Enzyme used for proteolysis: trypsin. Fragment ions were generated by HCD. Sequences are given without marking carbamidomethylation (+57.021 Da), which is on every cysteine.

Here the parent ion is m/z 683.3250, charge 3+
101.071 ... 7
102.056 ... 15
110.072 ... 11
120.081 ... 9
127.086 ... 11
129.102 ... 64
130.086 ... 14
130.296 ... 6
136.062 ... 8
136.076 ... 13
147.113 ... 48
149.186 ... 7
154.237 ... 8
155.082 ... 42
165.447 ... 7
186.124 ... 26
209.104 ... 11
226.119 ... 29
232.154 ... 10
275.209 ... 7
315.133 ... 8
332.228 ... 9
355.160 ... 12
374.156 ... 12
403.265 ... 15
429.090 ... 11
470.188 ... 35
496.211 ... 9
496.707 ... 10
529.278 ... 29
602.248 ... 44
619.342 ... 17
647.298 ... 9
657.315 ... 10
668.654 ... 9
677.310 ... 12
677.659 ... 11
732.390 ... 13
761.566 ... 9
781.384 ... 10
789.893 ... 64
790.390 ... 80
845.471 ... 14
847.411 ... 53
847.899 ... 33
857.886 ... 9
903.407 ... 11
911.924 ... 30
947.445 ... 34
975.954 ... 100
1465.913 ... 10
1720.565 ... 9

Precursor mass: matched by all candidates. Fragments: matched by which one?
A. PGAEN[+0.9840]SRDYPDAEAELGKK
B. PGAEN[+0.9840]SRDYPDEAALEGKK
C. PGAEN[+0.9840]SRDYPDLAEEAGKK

C, namely PGAEN[+0.9840]SRDYPDLAEEAGKK. Count the b and y ions that match: 16 for A, 16 for B and 18 for C.

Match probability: 0.99
Annotation:
Imm-E: 102.056
a2: 127.086
y1-18: 129.102
y1-17: 130.086
Imm-Y: 136.076
y1: 147.113
b2: 155.082
internal GK: 186.124
b3: 226.119
y2: 275.209
y3: 332.228
b4: 355.160
y4: 403.265
b5: 470.188
b9^2: 496.211
y10^2: 529.278
b11^2: 602.248
parent-18^3: 677.310
parent-17^3: 677.659
y7: 732.390
y14-17^2: 781.384
y14^2: 789.893
y14^2+i: 790.390
y8: 845.471
y15^2: 847.411
y16-17^2: 903.407
y16^2: 911.924
y17^2: 947.445
y18^2: 975.954